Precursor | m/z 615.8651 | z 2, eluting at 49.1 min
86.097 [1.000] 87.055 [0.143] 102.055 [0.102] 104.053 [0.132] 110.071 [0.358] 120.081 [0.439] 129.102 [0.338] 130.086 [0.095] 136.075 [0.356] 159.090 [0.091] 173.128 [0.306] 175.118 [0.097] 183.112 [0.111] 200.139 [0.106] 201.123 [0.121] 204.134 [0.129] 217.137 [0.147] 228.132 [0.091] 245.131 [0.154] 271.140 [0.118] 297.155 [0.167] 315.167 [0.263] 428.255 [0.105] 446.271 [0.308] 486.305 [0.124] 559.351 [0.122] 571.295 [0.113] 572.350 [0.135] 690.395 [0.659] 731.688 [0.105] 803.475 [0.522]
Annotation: 204.134 [y2]; 446.271 [y3]; 559.351 [y4]; 690.395 [y5]; 803.475 [y6]; 201.123 [b2]; 315.167 [b3]; 428.255 [b4]; 129.102 [y1-H2O]; 130.086 [y1-NH3]; 183.112 [b2-H2O]; 297.155 [b3-H2O]; 173.128 [a2]; 200.139 [int(NL-CO)]; 217.137 [int(LM-CO)]; 228.132 [int(NL)]; 245.131 [int(LM)]; 86.097 [imm L/I]; 87.055 [imm N]; 104.053 [imm M]
Proposed peptides:
#1 VTNLLMLK[GG]GK | medium, 80%
#2 VTNILMLK[GG]GK | very low, 15%
The sequence fits with Ile and with Leu.
Neutral mass: 1229.716 Da

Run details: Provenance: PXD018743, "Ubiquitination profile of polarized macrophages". Species: Mus musculus. Sample details: material: macrophages; treatment: vehicle (PBS); extract: K-ε-GG ubiquitin remnant peptide enrichment. Digestion protease: trypsin. Run on Q Exactive, fragmented with HCD.